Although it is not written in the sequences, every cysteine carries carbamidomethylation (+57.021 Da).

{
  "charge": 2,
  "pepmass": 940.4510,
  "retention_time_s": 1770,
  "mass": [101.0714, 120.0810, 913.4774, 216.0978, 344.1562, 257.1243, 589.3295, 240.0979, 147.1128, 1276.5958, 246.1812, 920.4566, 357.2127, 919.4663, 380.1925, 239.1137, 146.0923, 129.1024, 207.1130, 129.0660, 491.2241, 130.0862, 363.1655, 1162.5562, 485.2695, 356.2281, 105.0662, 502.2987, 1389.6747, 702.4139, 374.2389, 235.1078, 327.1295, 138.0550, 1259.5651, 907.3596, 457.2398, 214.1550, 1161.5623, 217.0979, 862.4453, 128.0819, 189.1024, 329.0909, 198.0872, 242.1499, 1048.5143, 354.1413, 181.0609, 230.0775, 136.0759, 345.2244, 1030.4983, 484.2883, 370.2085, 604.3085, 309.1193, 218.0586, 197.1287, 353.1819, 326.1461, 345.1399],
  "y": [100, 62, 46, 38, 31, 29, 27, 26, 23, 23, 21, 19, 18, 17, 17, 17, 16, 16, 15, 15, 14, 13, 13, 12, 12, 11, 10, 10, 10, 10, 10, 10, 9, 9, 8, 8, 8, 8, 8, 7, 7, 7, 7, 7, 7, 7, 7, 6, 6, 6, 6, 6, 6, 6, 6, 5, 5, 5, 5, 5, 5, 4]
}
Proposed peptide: FSQQLNNQ(+0.98)GCLSQQVK (0.65); alternatively FSQQLNN(+0.98)QGCLSQQVK (0.25); alternatively FSQQLN(+0.98)NQGCLSQQVK (0.05)
Protein: Alpha-2-macroglobulin (A2M, F6RI47)
Position in protein: 290-305
Explained peaks for the first candidate: y1 147.1128, y2 246.1812, y3 374.2389, y4 502.2987, y5 589.3295, y6 702.4139, y7 862.4453, y8 919.4663, y9 1048.5143, y10 1162.5562, y11 1276.5958, y12 1389.6747, b2 235.1078, b3 363.1655, b4 491.2241, b5 604.3085, y1-H2O 129.1024, y1-NH3 130.0862, y3-H2O 356.2281, y3-NH3 357.2127, y4-H2O 484.2883, y4-NH3 485.2695, y9-H2O 1030.4983, y11-NH3 1259.5651, b2-H2O 217.0979, a2 207.1130, SQQ-H2O internal 326.1461, SQQ internal 344.1562, QQL internal 370.2085, SQQL internal 457.2398, immonium Q 101.0714, immonium F 120.0810

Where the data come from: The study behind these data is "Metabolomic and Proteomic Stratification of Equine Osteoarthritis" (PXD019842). The sample analysed here came from Equus caballus. Sample details: material: synovial fluid; extract: native (no depletion). Digestion protease: trypsin. Spectra were acquired on Q Exactive.